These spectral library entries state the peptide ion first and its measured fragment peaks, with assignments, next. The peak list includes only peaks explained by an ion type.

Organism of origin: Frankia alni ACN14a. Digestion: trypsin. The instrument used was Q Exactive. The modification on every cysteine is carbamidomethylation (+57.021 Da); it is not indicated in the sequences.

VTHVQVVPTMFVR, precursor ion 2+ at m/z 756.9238
110.072 44 imm H
120.081 13 imm F
169.134 11 int(VP-CO)
173.129 9 a2
175.119 39 y1
197.129 14 int(VP)
201.123 15 b2
209.140 18 int(HV-CO)
237.135 25 int(HV)
239.114 10 int(TH)
274.188 6 y2
296.197 8 int(VVP)
320.172 30 b3-H2O
338.182 80 b3
409.255 10 a4
437.251 22 b4
565.308 18 b5
648.355 6 y11-NH3 2+
656.863 30 y11 2+
664.381 12 b6
707.393 7 y12 2+
747.916 8 precursor-H2O 2+
750.398 53 y6
763.447 5 b7
849.466 36 y7
948.535 36 y8
1058.588 5 y9-H2O
1059.573 8 y9-NH3
1076.594 100 y9
1175.663 49 y10
Reliability: 0.99

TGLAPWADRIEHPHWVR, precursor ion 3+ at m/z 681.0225
159.076 17 b2
159.091 60 imm W
175.119 42 y1
272.160 38 b3
347.692 10 y5 2+
615.339 12 y9 2+
694.381 14 y5
708.367 11 y11 2+
794.379 79 b8-H2O
801.407 15 y12 2+
831.432 8 y6
841.423 10 y13-NH3 2+
849.935 100 y13 2+
885.454 28 y14 2+
Reliability: 0.99

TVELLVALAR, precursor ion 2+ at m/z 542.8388
84.045 3 imm E-H2O
86.097 25 imm L/I
102.056 3 imm E
112.087 1 imm R-NH3
143.118 2 int(VA-CO)
158.093 2 y1-NH3
171.113 2 int(VA)
173.129 100 a2
175.119 15 y1
183.113 2 b2-H2O
185.128 2 int(AL)
185.165 4 int(LV-CO)
199.181 2 int(LL-CO)
201.124 42 b2
213.160 2 int(LV)
215.139 9 int(EL-CO)
227.175 2 int(LL)
229.117 3 int(VE)
243.134 5 int(EL)
246.156 6 y2
284.196 2 int(LVA)
312.154 2 b3-H2O
330.166 19 b3
338.208 3 int(ELL-H2O)
356.218 2 int(ELL)
359.241 6 y3
413.251 1 y4-NH3
415.258 1 a4
425.239 2 b4-H2O
430.278 20 y4
443.249 5 b4
529.346 29 y5
538.321 1 b5-H2O
642.430 27 y6
755.515 20 y7
866.547 4 y8-H2O
884.557 47 y8
Reliability: 0.99

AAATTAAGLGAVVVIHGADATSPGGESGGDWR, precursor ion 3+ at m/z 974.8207
214.119 23 b3
226.118 15 int(AAT-H2O)
228.134 6 int(GLG)
244.129 10 int(AAT)
297.156 19 b4-H2O
315.167 16 b4
327.203 9 int(GAVV)
345.176 7 int(AATT)
361.198 100 y2
398.200 26 b5-H2O
416.214 13 b5
469.238 27 b6-H2O
487.252 16 b6
540.274 14 b7-H2O
597.299 10 b8-H2O
615.309 7 b8
677.303 11 y6
710.376 8 b9-H2O
828.853 19 y17 2+
885.394 7 y18 2+
934.934 8 y19 2+
984.468 11 y20 2+
1017.438 48 y10
1033.994 10 y21 2+
1069.514 9 y22 2+
1098.031 46 y23 2+
1104.462 18 y11
1154.580 13 y24 2+
1183.091 54 y25 2+
1205.515 15 y12
1218.607 44 y26 2+
1254.122 28 y27 2+
1276.554 35 y13
1304.644 19 y28 2+
1391.579 15 y14
1462.629 11 y15
1519.646 63 y16
1656.703 56 y17
1769.791 32 y18
1868.867 17 y19
1967.936 8 y20
Reliability: 0.99

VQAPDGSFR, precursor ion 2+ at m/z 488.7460
70.066 8 imm P
72.082 89 imm V
84.045 5 imm Q-NH3
101.071 5 imm Q
112.088 3 imm R-NH3
158.092 5 y1-NH3
169.097 2 int(AP)
172.108 5 int(QA-CO)
175.119 28 y1
200.104 8 int(QA)
200.140 7 a2
211.108 33 b2-NH3
213.088 3 int(PD)
228.135 100 b2
299.171 21 b3
330.659 3 y6-H2O 2+
339.664 41 y6 2+
375.184 3 y7 2+
430.208 9 y8-H2O 2+
466.241 41 y4
564.247 4 y5-NH3
581.267 14 y5
661.297 3 y6-NH3
678.321 74 y6
732.328 6 y7-NH3
749.359 71 y7
860.390 7 y8-NH3
Reliability: 0.99

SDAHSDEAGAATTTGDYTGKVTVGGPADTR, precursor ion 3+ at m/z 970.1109
209.104 11 int(AH)
276.167 100 y2
287.172 3 int(TGK)
383.167 26 a4
411.163 38 b4
498.192 14 b5
550.808 5 y11 2+
559.282 8 y5
579.319 6 y12 2+
613.222 16 b6
616.304 15 y6
649.270 3 b14-H2O 2+
673.328 53 y7
711.373 12 y14 2+
742.262 24 b7
772.395 21 y8
813.302 22 b8
847.921 6 y17 2+
870.327 9 b9
873.441 75 y9
898.438 7 y18 2+
902.765 17 y28 3+
941.356 24 b10
948.965 8 y19 2+
964.110 17 precursor-H2O 3+
972.512 48 y10
984.497 13 y20 2+
1012.395 22 b11
1018.454 10 b21 2+
1019.989 6 y21 2+
1048.516 19 y22 2+
1049.020 27 y22 2+ isotope
1084.043 17 y23 2+
1095.442 8 b12-H2O
1100.611 8 y11
1113.436 10 b12
1148.557 9 y24 2+
1157.631 26 y12
1214.481 3 b13
1240.584 5 y26-H2O 2+
1249.593 34 y26 2+
1258.676 16 y13
1317.088 8 b28 2+
1421.746 10 y14
1487.591 13 b16
1593.788 10 y16
1650.636 7 b17
1694.849 7 y17
1795.879 5 y18
Reliability: 0.99